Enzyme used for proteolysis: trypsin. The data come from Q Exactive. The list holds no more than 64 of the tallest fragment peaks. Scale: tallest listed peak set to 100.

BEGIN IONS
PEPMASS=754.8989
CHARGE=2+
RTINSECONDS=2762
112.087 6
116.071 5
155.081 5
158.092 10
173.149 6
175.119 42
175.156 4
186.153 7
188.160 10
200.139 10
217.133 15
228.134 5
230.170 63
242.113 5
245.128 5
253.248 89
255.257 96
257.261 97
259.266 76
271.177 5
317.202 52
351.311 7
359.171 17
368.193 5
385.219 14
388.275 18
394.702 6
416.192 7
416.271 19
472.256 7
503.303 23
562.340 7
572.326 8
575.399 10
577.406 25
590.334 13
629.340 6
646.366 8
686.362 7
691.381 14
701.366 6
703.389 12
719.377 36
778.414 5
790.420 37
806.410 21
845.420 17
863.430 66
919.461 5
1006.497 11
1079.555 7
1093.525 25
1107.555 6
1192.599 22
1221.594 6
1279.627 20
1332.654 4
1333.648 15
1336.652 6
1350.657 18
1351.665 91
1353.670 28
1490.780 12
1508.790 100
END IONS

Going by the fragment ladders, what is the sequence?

For precursor m/z 754.8989 and charge 2+: neutral mass 1507.783 Da.

y ions in order from the C-terminus, measured from water plus a proton (19.018):
y1 175.119: +156.101 = R
y 646.366: +471.247 = an open gap
y 703.389: +57.023 = G
y 790.420: +87.031 = S
y 919.461: +129.041 = E
y 1006.497: +87.036 = S
y 1093.525: +87.028 = S
y 1192.599: +99.074 = V
Between the last y ion and the whole peptide (MH+): 316.19 = S with the terminal +229.16

b series | from N-terminus | start H+ (1.007):
b1 317.202: +316.195 = S with the terminal +229.16
b2 416.271: +99.069 = V
b3 503.303: +87.032 = S
b4 590.334: +87.031 = S
b5 719.377: +129.043 = E
b6 806.410: +87.033 = S
b7 863.430: +57.020 = G
b9 1107.555: +244.125 = possibly F + P, or L/I + M (order not shown)
b10 1221.594: +114.039 = N
Delta (MH+ - H2O - last b): 269.19 = possibly L/I + R (order not shown)

b 1221.594 plus y 175.119 differs from the neutral mass plus two protons by 113.08 = L/I

What the steps support is [TMT6plex]-SVSSESG(244.125 Da)NLR; they leave the rest open. Any L could be I.

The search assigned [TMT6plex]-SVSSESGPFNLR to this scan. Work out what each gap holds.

PF weighs 244.121, for the gap of 244.125.
Its calculated mass is 1507.783 Da, and the precursor gives 1507.783.

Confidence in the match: almost certain
Peak assignments:
175.12 y1
646.37 y5
703.39 y6
790.42 y7
919.46 y8
1006.50 y9
1093.53 y10
1192.60 y11
317.20 b1
416.27 b2
503.30 b3
590.33 b4
719.38 b5
806.41 b6
863.43 b7
1107.56 b9
1221.59 b10
158.09 y1-NH3
271.18 y2-NH3
385.22 y3-NH3
629.34 y5-NH3
686.36 y6-NH3
572.33 b4-H2O
701.37 b5-H2O
845.42 b7-H2O
388.28 a2
562.34 a4
691.38 a5
778.41 a6
1079.56 a9
1508.79 p
242.11 int. SGP
359.17 int. PFN
416.19 int. GPFN
472.26 int. PFNL
112.09 imm R-NH3
230.17 tag ion